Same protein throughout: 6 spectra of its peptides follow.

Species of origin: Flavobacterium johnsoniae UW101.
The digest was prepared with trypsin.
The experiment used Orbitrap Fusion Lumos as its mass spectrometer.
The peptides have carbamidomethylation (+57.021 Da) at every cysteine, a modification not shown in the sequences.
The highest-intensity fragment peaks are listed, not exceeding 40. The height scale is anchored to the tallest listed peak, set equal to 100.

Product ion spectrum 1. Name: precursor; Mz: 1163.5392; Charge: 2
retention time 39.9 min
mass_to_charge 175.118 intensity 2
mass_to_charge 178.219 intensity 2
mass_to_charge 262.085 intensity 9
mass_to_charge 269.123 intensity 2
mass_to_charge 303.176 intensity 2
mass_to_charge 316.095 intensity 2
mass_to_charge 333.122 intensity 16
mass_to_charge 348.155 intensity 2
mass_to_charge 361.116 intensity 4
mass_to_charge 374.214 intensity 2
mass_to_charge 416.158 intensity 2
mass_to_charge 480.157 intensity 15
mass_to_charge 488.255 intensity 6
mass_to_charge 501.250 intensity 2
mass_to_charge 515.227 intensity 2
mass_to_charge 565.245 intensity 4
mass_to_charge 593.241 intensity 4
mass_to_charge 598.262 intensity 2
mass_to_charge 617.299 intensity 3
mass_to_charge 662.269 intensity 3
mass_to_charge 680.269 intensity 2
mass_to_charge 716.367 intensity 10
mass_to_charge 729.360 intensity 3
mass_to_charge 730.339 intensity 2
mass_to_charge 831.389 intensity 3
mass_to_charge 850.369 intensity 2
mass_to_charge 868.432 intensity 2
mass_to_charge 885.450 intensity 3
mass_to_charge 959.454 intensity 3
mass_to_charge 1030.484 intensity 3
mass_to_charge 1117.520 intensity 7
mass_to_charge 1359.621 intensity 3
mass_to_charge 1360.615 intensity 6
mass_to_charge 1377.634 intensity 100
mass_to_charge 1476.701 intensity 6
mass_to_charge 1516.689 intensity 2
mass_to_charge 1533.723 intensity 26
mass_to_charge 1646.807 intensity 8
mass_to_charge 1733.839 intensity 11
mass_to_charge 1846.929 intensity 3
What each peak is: 175.118 is y1 +R, 303.176 is y2 +Q, 374.214 is y3 +A, 488.255 is y4 +N, 617.299 is y5 +E, 716.367 is y6 +V, 831.389 is y7 +D, 959.454 is y8 +Q, 1030.484 is y9 +A, 1117.520 is y10 +S, 1377.634 is y12 +PY, 1476.701 is y13 +V, 1533.723 is y14 +G, 1646.807 is y15 +L, 1733.839 is y16 +S, 1846.929 is y17 +I, 262.085 is b2 +M[Oxidation]N, 333.122 is b3 +A, 480.157 is b4 +M[Oxidation], 593.241 is b5 +I, 680.269 is b6 +S, 850.369 is b8 +LG, 1359.621 is y12-H2O, 1360.615 is y12-NH3, 730.339 is y13-NH3++, 1516.689 is y14-NH3, 269.123 is b3-CH4SO, 316.095 is b3-NH3, 416.158 is b4-CH4SO, 729.360 is b7-CH4SO, 885.450 is b9-CH4SO, 565.245 is a5, 348.155 is int. M[Oxidation]IS
Possible peptides:
#1 M[Oxidation]NAM[Oxidation]ISLGVPYSAQDVENAQR - 99%

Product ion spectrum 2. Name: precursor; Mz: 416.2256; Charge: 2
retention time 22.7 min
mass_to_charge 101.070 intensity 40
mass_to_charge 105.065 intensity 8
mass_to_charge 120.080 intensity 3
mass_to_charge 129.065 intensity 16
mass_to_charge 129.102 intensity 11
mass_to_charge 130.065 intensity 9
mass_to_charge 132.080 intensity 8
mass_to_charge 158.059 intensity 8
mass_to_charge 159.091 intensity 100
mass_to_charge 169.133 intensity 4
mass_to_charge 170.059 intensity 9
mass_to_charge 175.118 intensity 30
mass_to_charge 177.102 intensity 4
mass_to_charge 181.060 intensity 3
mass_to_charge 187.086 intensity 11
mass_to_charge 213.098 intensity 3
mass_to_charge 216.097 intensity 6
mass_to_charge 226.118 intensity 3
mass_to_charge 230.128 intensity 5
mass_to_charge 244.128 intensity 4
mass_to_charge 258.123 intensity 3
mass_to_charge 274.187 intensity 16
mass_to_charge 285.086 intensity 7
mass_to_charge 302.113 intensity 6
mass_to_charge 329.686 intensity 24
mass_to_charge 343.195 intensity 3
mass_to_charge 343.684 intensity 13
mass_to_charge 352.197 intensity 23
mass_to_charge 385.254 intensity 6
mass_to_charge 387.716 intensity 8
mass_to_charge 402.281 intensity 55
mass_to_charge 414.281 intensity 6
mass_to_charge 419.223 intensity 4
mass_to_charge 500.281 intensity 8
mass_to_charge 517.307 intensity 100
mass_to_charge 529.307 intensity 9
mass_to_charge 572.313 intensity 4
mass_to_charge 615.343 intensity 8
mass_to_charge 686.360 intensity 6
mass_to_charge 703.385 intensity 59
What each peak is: 175.118 is y1 +R, 274.187 is y2 +V, 402.281 is y3 +K, 517.307 is y4 +D, 703.385 is y5 +W, 352.197 is y5++, 387.716 is y6++ +A, 129.065 is b2 +GA, 385.254 is y3-NH3, 500.281 is y4-NH3, 686.360 is y5-NH3, 343.195 is y5-H2O++, 343.684 is y5-NH3++, 101.070 is a2, 230.128 is int. AW-CO, 244.128 is int. DK, 258.123 is int. AW, 302.113 is int. WD, 159.091 is immonium W
Possible peptides:
#1 GAWDKVR - 99%

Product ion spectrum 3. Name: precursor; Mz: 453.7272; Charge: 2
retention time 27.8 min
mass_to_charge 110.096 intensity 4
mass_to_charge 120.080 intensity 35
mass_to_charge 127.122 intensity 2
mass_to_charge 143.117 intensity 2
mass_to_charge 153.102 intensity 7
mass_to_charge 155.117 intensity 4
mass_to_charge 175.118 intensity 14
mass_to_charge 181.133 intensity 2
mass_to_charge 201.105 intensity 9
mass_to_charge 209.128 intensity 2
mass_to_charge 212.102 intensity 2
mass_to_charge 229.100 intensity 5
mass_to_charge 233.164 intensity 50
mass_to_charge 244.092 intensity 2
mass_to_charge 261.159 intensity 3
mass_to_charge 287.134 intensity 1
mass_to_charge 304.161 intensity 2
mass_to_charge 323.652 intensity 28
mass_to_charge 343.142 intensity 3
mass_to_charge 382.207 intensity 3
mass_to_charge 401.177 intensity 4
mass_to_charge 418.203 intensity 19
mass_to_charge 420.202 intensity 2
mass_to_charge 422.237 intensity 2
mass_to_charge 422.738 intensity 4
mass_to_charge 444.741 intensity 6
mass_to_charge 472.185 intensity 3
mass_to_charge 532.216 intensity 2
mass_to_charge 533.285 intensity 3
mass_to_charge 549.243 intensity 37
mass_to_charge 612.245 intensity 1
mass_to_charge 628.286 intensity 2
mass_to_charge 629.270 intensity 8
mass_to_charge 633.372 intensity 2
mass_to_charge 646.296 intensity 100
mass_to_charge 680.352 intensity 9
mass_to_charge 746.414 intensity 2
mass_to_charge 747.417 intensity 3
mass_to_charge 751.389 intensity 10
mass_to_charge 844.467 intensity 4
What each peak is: 175.118 is y1 +R, 304.161 is y2 +E, 418.203 is y3 +N, 549.243 is y4 +M, 646.296 is y5 +P, 323.652 is y5++, 261.159 is b2 +FI, 287.134 is y2-NH3, 401.177 is y3-NH3, 532.216 is y4-NH3, 628.286 is y5-H2O, 629.270 is y5-NH3, 233.164 is a2, 201.105 is int. PM-CO, 229.100 is int. PM, 244.092 is int. NE, 343.142 is int. PMN, 472.185 is int. PMNE, 120.080 is immonium F
Possible peptides:
#1 FIPMNER - 99%

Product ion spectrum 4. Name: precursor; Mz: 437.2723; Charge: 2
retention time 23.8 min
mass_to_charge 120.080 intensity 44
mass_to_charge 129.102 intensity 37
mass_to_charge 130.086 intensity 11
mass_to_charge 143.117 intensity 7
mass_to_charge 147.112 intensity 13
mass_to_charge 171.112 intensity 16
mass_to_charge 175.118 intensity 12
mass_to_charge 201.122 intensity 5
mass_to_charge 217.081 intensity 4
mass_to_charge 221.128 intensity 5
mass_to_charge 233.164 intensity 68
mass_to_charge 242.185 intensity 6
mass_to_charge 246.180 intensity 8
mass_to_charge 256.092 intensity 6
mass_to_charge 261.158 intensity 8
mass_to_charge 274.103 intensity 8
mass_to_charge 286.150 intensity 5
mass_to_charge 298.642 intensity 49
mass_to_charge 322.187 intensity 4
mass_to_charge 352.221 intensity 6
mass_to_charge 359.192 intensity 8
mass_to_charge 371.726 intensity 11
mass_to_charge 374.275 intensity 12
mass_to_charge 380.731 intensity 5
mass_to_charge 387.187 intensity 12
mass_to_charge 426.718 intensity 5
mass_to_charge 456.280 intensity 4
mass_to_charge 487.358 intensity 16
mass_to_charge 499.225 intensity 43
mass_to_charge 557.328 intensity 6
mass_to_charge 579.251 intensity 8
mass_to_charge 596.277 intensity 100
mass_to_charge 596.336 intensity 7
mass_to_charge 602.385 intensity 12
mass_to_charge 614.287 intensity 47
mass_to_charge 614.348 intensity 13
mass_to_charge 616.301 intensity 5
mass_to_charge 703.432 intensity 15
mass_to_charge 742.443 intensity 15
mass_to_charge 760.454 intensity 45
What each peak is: 147.112 is y1 +K, 246.180 is y2 +V, 374.275 is y3 +K, 487.358 is y4 +I, 602.385 is y5 +D, 703.432 is y6 +T, 352.221 is y6++, 760.454 is y7 +G, 380.731 is y7++, 171.112 is b2 +LG, 387.187 is b4 +TD, 129.102 is y1-H2O, 130.086 is y1-NH3, 742.443 is y7-H2O, 371.726 is y7-H2O++, 143.117 is a2, 359.192 is a4, 256.092 is int. GTD-H2O, 274.103 is int. GTD, 456.280 is int. DIKV
Possible peptides:
#1 LGTDIKVK - 99%

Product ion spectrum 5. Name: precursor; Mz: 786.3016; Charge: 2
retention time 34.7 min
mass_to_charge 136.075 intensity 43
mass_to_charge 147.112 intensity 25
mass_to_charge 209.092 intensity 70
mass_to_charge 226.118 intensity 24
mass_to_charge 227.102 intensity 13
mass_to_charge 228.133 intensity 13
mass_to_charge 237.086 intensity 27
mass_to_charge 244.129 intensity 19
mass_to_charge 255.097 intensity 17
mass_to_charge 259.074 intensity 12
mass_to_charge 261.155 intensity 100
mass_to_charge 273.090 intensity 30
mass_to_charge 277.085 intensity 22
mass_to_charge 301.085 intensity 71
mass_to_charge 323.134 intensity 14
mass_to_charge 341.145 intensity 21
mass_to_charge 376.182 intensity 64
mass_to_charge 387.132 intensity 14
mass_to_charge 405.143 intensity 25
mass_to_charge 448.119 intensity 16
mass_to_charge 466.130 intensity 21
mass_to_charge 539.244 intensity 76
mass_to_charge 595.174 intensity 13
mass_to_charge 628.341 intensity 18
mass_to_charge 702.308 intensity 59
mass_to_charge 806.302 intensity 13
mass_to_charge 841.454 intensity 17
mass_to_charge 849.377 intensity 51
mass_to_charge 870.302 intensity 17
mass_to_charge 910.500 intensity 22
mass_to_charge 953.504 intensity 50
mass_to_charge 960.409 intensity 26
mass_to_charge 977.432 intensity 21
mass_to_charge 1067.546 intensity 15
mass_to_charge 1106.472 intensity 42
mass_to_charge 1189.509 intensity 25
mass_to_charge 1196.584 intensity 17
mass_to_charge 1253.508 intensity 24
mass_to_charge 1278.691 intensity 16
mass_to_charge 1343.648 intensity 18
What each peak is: 147.112 is y1 +K, 261.155 is y2 +N, 376.182 is y3 +D, 539.244 is y4 +Y, 702.308 is y5 +Y, 849.377 is y6 +F, 977.432 is y7 +Q, 1106.472 is y8 +E, 1253.508 is y9 +M[Oxidation], 466.130 is b3 +[Acetyl]-M[Oxidation]EM[Oxidation], 595.174 is b4 +E, 870.302 is b6 +QF, 244.129 is y2-NH3, 960.409 is y7-NH3, 1189.509 is y9-CH4SO, 255.097 is b2-CH4SO, 301.085 is b2-H2O, 448.119 is b3-H2O, 806.302 is b6-CH4SO, 259.074 is int. EM[Oxidation]-H2O, 277.085 is int. EM[Oxidation], 387.132 is int. M[Oxidation]EQ-H2O, 405.143 is int. M[Oxidation]EQ, 136.075 is immonium Y
Possible peptides:
#1 [Acetyl]-M[Oxidation]EM[Oxidation]EQFYYDNK - 99%

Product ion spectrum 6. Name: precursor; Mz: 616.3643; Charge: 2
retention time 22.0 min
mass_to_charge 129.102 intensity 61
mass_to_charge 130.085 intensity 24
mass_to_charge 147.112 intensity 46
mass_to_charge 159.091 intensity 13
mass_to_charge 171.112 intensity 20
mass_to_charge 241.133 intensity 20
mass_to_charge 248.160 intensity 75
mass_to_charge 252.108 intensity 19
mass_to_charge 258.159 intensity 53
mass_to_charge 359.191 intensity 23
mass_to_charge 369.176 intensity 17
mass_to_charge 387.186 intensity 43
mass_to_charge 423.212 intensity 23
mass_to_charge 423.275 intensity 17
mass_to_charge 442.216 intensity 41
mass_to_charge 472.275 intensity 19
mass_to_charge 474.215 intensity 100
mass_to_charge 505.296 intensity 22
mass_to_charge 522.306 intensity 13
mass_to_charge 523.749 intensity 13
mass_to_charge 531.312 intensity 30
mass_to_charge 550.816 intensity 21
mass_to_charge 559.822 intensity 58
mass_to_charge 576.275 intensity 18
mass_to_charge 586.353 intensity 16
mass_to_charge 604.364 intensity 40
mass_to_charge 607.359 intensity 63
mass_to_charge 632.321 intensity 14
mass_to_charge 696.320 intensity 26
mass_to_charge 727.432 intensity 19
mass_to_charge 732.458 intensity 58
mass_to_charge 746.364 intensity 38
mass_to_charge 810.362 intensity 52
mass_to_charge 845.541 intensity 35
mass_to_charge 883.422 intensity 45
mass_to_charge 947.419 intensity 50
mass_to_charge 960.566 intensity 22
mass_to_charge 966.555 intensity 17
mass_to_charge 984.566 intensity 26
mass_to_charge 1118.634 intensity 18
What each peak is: 147.112 is y1 +K, 248.160 is y2 +T, 505.296 is y4 +KE, 604.364 is y5 +V, 732.458 is y6 +K, 845.541 is y7 +I, 423.275 is y7++, 960.566 is y8 +D, 531.312 is y9++ +T, 1118.634 is y10 +G, 559.822 is y10++, 171.112 is b2 +LG, 387.186 is b4 +TD, 727.432 is b7 +IKV, 984.566 is b9 +KE, 129.102 is y1-H2O, 130.085 is y1-NH3, 359.191 is y3-H2O, 586.353 is y5-H2O, 472.275 is y8-NH3++, 522.306 is y9-H2O++, 550.816 is y10-H2O++, 369.176 is b4-H2O, 966.555 is b9-H2O, 607.359 is prec-H2O++
Possible peptides:
#1 LGTDIKVKETK - 99%
Likely also present: WVHNSSDM[Oxidation]IK, 2+, precursor 616.79. Ions: 423.212 is b3, 696.320 is y6, 810.362 is y7, 947.419 is y8

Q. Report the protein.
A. cytochrome-c oxidase (Fjoh_2537, A5FGW0).

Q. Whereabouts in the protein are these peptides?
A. MEMEQFYYDNK (1-11), GAWDKVR (295-301), MNAMISLGVPYSAQDVENAQR (642-662), FIPMNER (699-705), LGTDIKVK (717-724), LGTDIKVKETK (717-727).

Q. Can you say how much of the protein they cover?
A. Of 727 residues, they cover 57 (8%).